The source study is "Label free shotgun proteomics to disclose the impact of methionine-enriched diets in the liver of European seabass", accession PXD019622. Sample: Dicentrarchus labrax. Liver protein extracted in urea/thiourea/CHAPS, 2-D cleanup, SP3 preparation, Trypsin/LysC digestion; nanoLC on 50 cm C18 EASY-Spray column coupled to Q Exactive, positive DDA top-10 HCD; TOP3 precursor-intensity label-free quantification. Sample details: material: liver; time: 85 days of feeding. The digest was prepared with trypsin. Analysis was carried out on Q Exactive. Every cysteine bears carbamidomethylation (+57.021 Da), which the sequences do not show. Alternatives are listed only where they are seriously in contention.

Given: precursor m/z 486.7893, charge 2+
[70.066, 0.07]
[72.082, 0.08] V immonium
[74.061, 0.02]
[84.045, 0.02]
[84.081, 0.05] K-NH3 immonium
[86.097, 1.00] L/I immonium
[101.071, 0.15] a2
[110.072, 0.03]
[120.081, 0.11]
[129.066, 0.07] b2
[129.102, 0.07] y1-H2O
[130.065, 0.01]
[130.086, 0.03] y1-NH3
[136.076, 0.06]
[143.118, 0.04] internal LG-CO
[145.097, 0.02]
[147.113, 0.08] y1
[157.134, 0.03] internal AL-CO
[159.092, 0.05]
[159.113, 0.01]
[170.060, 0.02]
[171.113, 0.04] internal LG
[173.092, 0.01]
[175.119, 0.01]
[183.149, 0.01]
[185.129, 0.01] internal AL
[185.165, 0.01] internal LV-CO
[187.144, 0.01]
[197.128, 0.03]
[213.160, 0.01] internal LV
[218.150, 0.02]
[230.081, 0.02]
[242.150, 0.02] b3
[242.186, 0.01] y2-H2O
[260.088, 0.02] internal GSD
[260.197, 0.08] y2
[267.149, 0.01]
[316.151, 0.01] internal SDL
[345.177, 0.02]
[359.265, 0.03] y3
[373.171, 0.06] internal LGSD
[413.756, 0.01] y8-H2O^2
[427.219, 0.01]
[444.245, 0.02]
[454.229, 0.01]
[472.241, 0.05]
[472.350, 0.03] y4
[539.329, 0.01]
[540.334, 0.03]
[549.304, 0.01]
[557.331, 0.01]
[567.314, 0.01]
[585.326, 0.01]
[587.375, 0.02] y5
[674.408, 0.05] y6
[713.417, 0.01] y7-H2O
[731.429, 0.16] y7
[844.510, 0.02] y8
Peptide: GALGSDLVLK
Confidence: 99%
Mods: none
Elemental formula: C43H77N11O14
Calculated monoisotopic mass: 971.5651 Da
Error: -1.1 ppm
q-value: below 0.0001
Observed mass: 971.564 Da